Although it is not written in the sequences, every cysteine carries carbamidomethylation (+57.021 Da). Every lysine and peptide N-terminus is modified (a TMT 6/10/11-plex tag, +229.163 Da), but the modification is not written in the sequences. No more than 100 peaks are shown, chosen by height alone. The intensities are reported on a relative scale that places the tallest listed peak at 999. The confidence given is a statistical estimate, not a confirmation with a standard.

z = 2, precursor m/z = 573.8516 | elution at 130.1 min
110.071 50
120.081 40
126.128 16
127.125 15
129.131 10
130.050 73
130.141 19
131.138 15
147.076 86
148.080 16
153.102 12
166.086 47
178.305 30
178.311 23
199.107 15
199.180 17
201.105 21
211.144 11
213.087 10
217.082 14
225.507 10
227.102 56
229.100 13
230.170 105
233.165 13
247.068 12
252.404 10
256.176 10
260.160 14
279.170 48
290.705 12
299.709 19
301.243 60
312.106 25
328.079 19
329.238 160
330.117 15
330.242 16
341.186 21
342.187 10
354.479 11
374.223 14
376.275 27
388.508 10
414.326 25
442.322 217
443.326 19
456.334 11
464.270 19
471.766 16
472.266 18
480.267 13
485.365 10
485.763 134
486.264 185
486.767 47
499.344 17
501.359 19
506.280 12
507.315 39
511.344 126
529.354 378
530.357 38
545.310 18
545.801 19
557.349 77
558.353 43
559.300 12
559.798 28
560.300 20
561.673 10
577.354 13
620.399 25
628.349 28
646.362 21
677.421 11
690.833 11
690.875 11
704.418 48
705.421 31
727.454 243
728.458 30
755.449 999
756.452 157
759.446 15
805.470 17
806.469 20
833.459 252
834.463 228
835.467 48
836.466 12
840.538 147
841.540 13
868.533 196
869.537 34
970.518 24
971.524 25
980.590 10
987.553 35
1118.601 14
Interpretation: VLSPELLF [0.98]
Theoretical neutral mass: 1145.6899 Da
Precursor error: -1.1 ppm
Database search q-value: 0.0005
Protein's organism: Mus musculus
Observed mass: 1145.689 Da
Stretches of unproven order: P4-E5
Peak labels: 120.081 = imm(F), 126.128 = reporter, 127.125 = reporter, 129.131 = reporter, 130.141 = reporter, 131.138 = reporter, 166.086 = y1, 199.107 = internal-PE-28, 227.102 = internal-PE, 230.170 = intact tag, 279.170 = y2, 301.243 = a1, 329.238 = b1, 330.242 = b1 M+1, 414.326 = a2, 442.322 = b2, 443.326 = b2 M+1, 501.359 = a3, 511.344 = b3-18, 529.354 = b3, 530.357 = b3 M+1, 727.454 = a5, 728.458 = a5 M+1, 755.449 = b5, 756.452 = b5 M+1, 840.538 = a6, 841.540 = a6 M+1, 868.533 = b6, 869.537 = b6 M+1

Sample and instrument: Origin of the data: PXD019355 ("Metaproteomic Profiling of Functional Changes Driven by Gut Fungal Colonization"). This one is from Mus musculus. The protease here was trypsin. The instrument was Orbitrap Fusion Lumos, and the fragmentation method was HCD.